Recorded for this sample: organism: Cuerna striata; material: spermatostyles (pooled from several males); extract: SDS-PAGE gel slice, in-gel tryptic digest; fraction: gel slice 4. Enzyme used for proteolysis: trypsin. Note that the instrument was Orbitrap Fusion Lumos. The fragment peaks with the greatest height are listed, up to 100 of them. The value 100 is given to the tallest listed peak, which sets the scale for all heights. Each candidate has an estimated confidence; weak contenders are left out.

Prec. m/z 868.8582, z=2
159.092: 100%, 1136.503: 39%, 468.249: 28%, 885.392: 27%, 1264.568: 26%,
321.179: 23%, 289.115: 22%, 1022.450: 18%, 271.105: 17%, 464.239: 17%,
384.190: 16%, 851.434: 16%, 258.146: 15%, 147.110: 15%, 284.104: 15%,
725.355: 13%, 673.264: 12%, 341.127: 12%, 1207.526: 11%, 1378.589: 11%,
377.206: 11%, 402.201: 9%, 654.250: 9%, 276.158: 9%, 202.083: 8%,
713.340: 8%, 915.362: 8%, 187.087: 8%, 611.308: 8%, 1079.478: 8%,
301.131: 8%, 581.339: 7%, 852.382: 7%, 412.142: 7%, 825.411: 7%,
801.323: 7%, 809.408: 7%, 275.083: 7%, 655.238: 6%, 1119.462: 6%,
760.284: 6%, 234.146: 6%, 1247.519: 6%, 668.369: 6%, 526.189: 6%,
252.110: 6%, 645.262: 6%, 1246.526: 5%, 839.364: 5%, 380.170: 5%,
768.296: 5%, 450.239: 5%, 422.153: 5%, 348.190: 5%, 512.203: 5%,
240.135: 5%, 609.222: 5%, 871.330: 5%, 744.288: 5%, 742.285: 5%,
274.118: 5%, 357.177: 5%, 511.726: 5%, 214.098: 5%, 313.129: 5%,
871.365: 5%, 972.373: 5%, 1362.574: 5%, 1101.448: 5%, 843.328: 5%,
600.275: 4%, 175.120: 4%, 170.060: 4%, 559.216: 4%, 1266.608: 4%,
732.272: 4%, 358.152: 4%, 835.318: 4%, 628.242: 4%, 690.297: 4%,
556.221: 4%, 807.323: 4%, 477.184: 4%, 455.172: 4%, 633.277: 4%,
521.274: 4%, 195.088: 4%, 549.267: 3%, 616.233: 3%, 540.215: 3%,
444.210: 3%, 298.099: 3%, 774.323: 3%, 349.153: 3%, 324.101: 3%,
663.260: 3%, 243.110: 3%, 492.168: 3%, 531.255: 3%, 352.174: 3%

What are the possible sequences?
GDWNGAGGHC(cam)NFSTEK
ID confidence: confident

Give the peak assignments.
imm. W at 159.092; int. NGA at 243.110; int. GGH at 252.110; y2-H2O at 258.146; y2 at 276.158; b3-H2O at 341.127; int. NFS at 349.153; int. WNG at 358.152; y3 at 377.206; int. HC(cam)N at 412.142; int. C(cam)NF at 422.153; b4-H2O at 455.172; y4 at 464.239; y8^2 at 511.726; int. HC(cam)NF at 559.216; y5 at 611.308; b12-H2O^2 at 628.242; y6 at 725.355; y14-NH3^2 at 774.323; b9-NH3 at 835.318; y7 at 885.392; y8 at 1022.450; y9 at 1079.478; y10-NH3 at 1119.462; y11 at 1207.526; y12-H2O at 1246.526; y12-NH3 at 1247.519; y13 at 1378.589